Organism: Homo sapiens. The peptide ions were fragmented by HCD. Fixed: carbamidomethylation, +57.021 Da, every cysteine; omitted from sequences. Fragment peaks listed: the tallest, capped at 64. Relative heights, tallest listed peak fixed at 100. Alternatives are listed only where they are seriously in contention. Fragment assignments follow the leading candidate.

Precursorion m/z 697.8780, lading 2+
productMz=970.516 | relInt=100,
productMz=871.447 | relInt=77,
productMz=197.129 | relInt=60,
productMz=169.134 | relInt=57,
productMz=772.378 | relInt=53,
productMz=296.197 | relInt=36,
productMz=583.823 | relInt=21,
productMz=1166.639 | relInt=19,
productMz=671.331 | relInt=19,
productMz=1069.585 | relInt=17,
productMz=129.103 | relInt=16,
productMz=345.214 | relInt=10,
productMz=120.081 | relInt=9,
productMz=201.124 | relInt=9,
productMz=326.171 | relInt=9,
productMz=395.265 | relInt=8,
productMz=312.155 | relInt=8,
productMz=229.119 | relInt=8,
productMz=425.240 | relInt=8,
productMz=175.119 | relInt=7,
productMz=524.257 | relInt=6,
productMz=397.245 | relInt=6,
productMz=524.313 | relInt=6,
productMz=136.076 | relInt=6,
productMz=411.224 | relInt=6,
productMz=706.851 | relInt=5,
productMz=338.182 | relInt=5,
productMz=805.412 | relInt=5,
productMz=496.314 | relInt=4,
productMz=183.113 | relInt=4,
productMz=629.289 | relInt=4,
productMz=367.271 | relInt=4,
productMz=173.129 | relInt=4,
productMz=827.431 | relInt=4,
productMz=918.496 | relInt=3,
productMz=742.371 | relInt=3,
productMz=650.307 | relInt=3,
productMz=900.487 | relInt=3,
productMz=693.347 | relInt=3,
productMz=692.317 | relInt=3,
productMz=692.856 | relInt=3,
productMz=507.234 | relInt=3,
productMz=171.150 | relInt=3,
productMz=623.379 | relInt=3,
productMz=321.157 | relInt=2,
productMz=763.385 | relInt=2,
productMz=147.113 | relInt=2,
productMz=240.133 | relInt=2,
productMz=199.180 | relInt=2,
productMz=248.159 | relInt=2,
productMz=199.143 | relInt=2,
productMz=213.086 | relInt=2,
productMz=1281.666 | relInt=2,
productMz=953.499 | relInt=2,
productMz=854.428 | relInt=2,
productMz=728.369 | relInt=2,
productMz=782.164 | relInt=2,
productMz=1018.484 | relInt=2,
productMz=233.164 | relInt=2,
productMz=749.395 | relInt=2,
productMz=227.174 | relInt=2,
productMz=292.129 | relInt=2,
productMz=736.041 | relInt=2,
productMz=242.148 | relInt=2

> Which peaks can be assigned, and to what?
120.081: imm. F, 136.076: imm. Y, 169.134: internal PV-CO, 171.150: internal VV-CO, 175.119: y1, 197.129: internal PV, 199.143: internal VV, 201.124: a2, 213.086: internal DP, 229.119: b2, 296.197: internal PVV, 312.155: internal DPV, 321.157: y2-NH3, 326.171: b3, 338.182: y2, 395.265: internal PVVV, 397.245: a4, 411.224: internal DPVV, 425.240: b4, 496.314: a5, 507.234: y3-NH3, 524.257: y3, 524.313: b5, 583.823: y9^2+, 623.379: b6, 671.331: y4, 772.378: y5, 854.428: y6-NH3, 871.447: y6, 970.516: y7, 1069.585: y8, 1166.639: y9, 1281.666: y10

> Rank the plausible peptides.
  LDPVVVTFWYR (confidence 99%)

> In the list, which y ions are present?
y1, y2, y3, y4, y5, y6, y7, y8, y9 and y10.

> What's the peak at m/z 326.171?
The peak at m/z 326.171 is assigned to b3, which represents the first 3 residues (LDP), charge 1+.